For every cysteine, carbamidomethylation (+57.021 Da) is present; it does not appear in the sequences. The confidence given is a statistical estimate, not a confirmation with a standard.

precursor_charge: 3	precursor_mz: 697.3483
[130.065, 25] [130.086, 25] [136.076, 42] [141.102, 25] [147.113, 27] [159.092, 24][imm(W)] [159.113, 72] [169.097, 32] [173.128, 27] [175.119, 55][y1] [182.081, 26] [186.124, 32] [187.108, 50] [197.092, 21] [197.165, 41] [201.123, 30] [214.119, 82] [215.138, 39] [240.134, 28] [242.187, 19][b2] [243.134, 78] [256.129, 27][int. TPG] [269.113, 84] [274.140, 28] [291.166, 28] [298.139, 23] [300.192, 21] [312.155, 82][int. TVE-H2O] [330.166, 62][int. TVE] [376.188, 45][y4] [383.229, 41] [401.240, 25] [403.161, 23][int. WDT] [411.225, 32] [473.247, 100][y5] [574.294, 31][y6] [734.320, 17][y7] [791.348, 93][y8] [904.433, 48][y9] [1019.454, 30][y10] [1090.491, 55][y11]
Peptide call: KIWDTVEKADIGCTPGSGR (0.99)
Modified residues: only the fixed ones; Calculated mass: 2089.0262 Da; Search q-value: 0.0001; Organism: Equus caballus; Precursor neutral mass: 2089.023 Da; Residues the ladder does not order: K1-I2, W3-K8, G16-G18

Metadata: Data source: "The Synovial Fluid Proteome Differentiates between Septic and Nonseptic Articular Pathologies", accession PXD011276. Sample: Equus caballus. Protein cleavage by trypsin. For these measurements the instrument was Q Exactive.